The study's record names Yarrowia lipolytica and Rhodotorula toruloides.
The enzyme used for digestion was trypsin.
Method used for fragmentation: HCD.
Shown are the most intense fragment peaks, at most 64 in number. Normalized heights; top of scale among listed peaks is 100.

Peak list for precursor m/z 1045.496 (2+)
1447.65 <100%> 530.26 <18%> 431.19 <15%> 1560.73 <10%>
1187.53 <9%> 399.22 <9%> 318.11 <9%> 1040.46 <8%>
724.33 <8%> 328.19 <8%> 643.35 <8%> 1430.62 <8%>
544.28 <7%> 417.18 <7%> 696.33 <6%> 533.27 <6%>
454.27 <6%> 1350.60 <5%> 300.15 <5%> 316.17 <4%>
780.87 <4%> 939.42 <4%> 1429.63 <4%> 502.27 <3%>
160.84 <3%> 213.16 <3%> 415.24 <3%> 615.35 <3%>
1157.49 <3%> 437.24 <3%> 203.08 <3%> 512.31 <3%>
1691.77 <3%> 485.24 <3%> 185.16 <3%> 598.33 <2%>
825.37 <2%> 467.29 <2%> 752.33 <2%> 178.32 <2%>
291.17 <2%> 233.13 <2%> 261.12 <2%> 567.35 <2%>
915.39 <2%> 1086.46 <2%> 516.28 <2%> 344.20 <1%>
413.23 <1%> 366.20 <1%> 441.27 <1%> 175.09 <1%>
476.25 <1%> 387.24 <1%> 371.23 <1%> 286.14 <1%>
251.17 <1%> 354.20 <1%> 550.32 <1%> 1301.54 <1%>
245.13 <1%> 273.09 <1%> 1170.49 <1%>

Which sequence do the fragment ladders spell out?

The precursor has m/z 1045.496 and charge 2+, which gives a neutral mass of 2088.977 Da.

Take water plus a proton (19.018) as the start and read the y series from the C-terminus:
y(n) 291.17: +272.15 = a stretch that the mass alone does not identify
y(n) 476.25: +185.08 = perhaps A + N, or G + Q (order unknown)
y(n) 533.27: +57.02 = G
y(n) 696.33: +163.06 = Y
y(n) 825.37: +129.04 = E
y(n) 939.42: +114.05 = N
y(n) 1040.46: +101.04 = T
y(n) 1187.53: +147.07 = F
y(n) 1350.60: +163.07 = Y
y(n) 1447.65: +97.05 = P
y(n) 1560.73: +113.08 = L/I
y(n) 1691.77: +131.04 = M
MH+ - last y ion: 398.21 = a stretch that the mass alone does not identify

b ladder as read from the N-terminus, with a proton (1.007) as the base:
b2 213.16: +212.15 = perhaps L/I + V (order unknown)
b3 328.19: +115.03 = D
b4 399.22: +71.03 = A
b5 530.26: +131.04 = M
b6 643.35: +113.09 = L/I

Combined: (212.15 Da)DAMLPYFTNEYG(185.08 Da)(272.15 Da). These steps give only the mass of each gap. I and L are not distinguished.

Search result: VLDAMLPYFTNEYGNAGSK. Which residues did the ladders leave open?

Gap 212.15 -> VL (212.152)
Gap 185.08 -> NA (185.080)
Gap 272.15 -> GSK (272.148)
Whole peptide: calculated 2088.983 Da, measured 2088.977.

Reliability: 0.99
Fragment ions: y3 291.17, y5 476.25, y6 533.27, y7 696.33, y8 825.37, y9 939.42, y10 1040.46, y11 1187.53, y12 1350.60, y13 1447.65, y13^2 724.33, y14 1560.73, y14^2 780.87, y15 1691.77, b2 213.16, b3 328.19, b4 399.22, b5 530.26, b6 643.35, y13-18 1429.63, y13-17 1430.62, a2 185.16, a4 371.23, a5 502.27, a6 615.35, int AM-28 175.09, int AM 203.08, int PY-28 233.13, int ML 245.13, int PY 261.12, int LDA 300.15, int AML 316.17, int DAM 318.11, int LDAM 431.19, int PYFTNE 752.33